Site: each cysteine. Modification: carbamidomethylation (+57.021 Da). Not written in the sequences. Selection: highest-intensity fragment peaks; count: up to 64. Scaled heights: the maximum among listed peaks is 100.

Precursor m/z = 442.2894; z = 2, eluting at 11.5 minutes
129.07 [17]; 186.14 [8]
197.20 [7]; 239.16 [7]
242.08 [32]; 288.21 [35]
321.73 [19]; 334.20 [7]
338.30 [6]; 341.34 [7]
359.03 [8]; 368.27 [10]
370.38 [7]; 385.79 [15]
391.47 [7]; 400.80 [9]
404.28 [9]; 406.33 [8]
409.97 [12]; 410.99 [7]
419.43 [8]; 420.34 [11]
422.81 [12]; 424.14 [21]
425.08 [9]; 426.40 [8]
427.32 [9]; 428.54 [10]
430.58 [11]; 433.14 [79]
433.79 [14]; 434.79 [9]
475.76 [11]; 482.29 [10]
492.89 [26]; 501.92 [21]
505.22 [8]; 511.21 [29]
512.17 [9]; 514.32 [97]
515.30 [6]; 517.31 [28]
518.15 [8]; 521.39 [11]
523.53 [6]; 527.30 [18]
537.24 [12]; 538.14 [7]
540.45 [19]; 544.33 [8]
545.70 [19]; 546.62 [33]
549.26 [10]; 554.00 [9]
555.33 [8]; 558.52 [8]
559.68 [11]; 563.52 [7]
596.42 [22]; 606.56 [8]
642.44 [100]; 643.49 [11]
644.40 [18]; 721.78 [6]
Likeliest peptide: LKKPELR
P(correct): 90%
Mods: none
Elemental formula: C40H74N12O10
Theoretical neutral mass: 882.5651 Da
Precursor mass error: -0.9 ppm
Share of listed intensity explained: 41%
Backbone bonds with an ion: 4 of 6
Fragment ions: 288.21: y2, 514.32: y4, 642.44: y5, 321.73: y5²⁺, 385.79: y6²⁺, 242.08: b2, 370.38: b3, 596.42: b5, 433.14: prec-H2O²⁺, 515.30: y4 iso1, 643.49: y5 iso1

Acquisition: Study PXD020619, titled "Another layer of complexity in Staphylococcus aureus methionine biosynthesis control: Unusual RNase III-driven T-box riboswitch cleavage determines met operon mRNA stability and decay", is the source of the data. The sample was prepared from Staphylococcus aureus subsp. aureus str. Newman. Conditions of this sample: strain: Newman; material: cells; medium: chemically defined medium without methionine; treatment: methionine addition after methionine deprivation; dose: 10 mM methionine; time: 240 min after methionine addition; method: Orbitrap Elite, label-free. Digested with trypsin. Fragmentation: CID. Fragments were measured at unit resolution, so match them within 0.5 m/z.